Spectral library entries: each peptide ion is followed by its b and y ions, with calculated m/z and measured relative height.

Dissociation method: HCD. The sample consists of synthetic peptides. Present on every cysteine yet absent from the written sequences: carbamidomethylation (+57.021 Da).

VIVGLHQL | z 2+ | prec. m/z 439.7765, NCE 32
132.10 8 y1+
213.16 72 b2+
260.16 13 y2+
333.70 2 y6++
397.22 70 y3+
510.30 11 y4+
567.32 49 y5+
666.39 100 y6+
747.45 3 b7+

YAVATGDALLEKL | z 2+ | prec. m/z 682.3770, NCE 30
132.10 1 y1+
235.11 100 b2+
260.20 16 y2+
334.18 33 b3+
389.24 10 y3+
405.21 6 b4+
480.27 2 y9++
502.32 11 y4+
506.26 1 b5+
615.41 4 y5+
686.44 8 y6+
749.35 1 b8+
801.47 3 y7+
858.49 21 y8+
862.43 1 b9+
959.54 31 y9+
1030.58 41 y10+
1129.65 18 y11+
1200.68 4 y12+

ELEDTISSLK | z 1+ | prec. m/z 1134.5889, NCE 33
147.11 12 y1+
243.13 17 b2+
260.20 12 y2+
347.23 30 y3+
372.18 12 b3+
434.26 100 y4+
487.20 15 b4+
547.34 30 y5+
588.25 48 b5+
648.39 42 y6+
701.34 16 b6+
763.42 21 y7+
788.37 9 b7+
875.40 5 b8+
892.46 13 y8+
988.48 2 b9+
1005.55 4 y9+

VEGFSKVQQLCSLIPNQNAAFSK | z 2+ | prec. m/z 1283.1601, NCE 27
234.14 3 y2+
381.21 6 y3+
452.25 5 y4+
520.24 1 b5+
523.29 4 y5+
637.33 5 y6+
648.34 6 b6+
747.40 13 b7+
765.39 3 y7+
875.46 7 b8+
879.43 2 y8+
976.48 100 y9+
1003.52 8 b9+
1023.54 3 y18++
1067.06 2 y19++
1089.57 14 y10+
1116.60 8 b10+
1169.10 8 y21++
1202.65 2 y11+
1210.11 1 b22++
1276.64 5 b11+
1289.68 5 y12+
1363.67 3 b12+
1449.72 8 y13+
1476.75 7 b13+
1562.80 6 y14+
1589.84 43 b14+
1690.86 2 y15+
1818.92 4 y16+
1917.99 2 y17+

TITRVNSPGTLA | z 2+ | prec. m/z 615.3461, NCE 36
203.14 58 y2+
215.14 41 b2+
458.26 23 y5+
472.29 16 b4+
571.36 16 b5+
685.40 43 b6+
772.43 95 b7+
926.51 75 b9+
1015.55 38 y10+
1027.55 100 b10+